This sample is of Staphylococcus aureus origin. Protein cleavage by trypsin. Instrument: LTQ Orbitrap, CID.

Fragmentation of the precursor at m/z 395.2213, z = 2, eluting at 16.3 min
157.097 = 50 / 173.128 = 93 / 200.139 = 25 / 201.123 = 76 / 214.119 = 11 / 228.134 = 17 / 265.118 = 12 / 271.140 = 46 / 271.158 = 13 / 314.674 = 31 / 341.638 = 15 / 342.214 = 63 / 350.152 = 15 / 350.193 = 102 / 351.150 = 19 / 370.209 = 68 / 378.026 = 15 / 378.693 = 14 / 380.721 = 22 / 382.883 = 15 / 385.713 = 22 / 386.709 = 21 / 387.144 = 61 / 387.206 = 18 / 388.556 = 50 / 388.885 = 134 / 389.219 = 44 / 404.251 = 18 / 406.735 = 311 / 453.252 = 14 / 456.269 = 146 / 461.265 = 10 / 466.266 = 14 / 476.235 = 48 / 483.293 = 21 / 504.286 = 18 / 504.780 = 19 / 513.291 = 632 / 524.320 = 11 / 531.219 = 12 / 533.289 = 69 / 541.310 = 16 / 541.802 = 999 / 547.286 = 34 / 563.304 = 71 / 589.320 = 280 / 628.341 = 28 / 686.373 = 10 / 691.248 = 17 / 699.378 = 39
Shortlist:
- SLIEEAK (0.75)
Fragment annotation:
y4	476.235
y5	589.320
b2	201.123
y2-H2O	200.139
a2	173.128
precursor-NH3++	386.709